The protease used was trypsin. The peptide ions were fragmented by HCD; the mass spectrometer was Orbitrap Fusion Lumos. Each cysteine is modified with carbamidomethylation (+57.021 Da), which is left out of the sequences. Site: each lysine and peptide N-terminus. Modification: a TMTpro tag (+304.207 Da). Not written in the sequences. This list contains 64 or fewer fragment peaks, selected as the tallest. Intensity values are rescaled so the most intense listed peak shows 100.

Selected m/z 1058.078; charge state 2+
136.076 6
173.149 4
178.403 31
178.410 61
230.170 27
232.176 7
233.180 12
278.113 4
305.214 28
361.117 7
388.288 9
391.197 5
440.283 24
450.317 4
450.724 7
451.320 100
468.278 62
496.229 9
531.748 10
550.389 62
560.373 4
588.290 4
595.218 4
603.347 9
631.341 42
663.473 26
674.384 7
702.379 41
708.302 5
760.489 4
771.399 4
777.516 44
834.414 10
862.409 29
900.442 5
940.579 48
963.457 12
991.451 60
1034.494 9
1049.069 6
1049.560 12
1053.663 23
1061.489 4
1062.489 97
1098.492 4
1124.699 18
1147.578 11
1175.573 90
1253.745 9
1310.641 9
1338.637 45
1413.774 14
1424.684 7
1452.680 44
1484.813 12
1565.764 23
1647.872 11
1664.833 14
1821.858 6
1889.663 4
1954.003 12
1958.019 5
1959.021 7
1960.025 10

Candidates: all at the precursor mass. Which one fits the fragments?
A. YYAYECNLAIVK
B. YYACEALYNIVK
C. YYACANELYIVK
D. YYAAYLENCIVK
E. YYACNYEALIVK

B, YYACEALYNIVK.

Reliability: 0.99
Assignments: 451.320 = y1 +K, 550.389 = y2 +V, 663.473 = y3 +I, 777.516 = y4 +N, 940.579 = y5 +Y, 1053.663 = y6 +L, 1124.699 = y7 +A, 1253.745 = y8 +E, 1413.774 = y9 +C, 1484.813 = y10 +A, 1647.872 = y11 +Y, 468.278 = b1 +Y, 631.341 = b2 +Y, 702.379 = b3 +A, 862.409 = b4 +C, 991.451 = b5 +E, 1062.489 = b6 +A, 1175.573 = b7 +L, 1338.637 = b8 +Y, 1452.680 = b9 +N, 1565.764 = b10 +I, 1664.833 = b11 +V, 760.489 = y4-NH3, 440.283 = a1, 603.347 = a2, 674.384 = a3, 834.414 = a4, 963.457 = a5, 1034.494 = a6, 1147.578 = a7, 1310.641 = a8, 1424.684 = a9, 1049.069 = parent-H2O²⁺, 1049.560 = parent-NH3²⁺, 278.113 = YN internal, 361.117 = ACE internal, 391.197 = LYN internal, 136.076 = imm. Y, 305.214 = intact tag